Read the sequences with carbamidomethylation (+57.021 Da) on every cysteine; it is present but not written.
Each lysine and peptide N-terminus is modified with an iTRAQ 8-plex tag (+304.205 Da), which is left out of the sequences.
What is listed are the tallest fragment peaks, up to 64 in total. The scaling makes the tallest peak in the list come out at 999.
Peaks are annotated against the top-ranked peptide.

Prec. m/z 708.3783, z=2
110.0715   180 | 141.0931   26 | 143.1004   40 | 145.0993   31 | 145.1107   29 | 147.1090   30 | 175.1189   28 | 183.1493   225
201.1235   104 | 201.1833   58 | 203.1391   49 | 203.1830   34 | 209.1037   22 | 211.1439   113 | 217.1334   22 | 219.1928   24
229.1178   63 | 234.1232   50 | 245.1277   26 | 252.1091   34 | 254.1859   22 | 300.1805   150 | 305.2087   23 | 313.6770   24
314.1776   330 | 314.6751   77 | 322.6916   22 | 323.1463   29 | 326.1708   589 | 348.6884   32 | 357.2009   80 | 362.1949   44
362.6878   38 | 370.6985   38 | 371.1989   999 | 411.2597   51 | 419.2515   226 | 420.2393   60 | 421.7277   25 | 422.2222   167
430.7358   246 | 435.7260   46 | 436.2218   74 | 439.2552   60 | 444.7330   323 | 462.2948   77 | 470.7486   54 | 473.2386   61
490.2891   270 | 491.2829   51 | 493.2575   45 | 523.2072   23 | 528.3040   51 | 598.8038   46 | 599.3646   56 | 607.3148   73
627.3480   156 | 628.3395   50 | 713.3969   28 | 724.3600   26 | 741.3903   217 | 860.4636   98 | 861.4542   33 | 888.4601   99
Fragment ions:
y2 +LA: 203.1391
y5 +PLD: 528.3040
b1 +N: 419.2515
b2 +A: 490.2891
b3 +H: 627.3480
b4 +N: 741.3903
b5 +F: 888.4601
b5 2+: 444.7330
b6 2+ +P: 493.2575
b8 2+ +LD: 607.3148
b4-NH3: 724.3600
b5-H2O 2+: 435.7260
b5-NH3 2+: 436.2218
b8-NH3 2+: 598.8038
a2: 462.2948
a4: 713.3969
a5: 860.4636
AHN internal: 323.1463
PLD internal: 326.1708
PLDL internal: 439.2552
FPLD internal: 473.2386
imm(H): 110.0715
intact tag: 305.2087
Best match: NAHNFPLDLA, probability 99%
Modifications: only the fixed ones; Elemental formula: C57[13C]7H98N17[15N]O18; Calculated mass: 1414.7512 Da; Precursor error: -6.4 ppm; Backbone bonds with an ion: 7 of 9; Termini: one end was not made by the enzyme; Residues the ladder does not order: L7-D8, L9-A10

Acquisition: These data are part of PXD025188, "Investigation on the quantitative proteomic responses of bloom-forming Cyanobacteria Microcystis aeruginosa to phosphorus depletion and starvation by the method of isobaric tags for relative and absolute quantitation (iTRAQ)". Material from Microcystis aeruginosa was analysed. Sample conditions: strain: FACHB-905; material: cells; medium: BG-11 with varied phosphorus; time: 7 days; mixed conditions: phosphorus 5.4 mg/L (2 replicates), 0.054 mg/L (3 replicates), 0 mg/L (3 replicates); fraction: SCX fraction 5. For digestion, trypsin was used. Instrument: Q Exactive HF; fragmentation: HCD.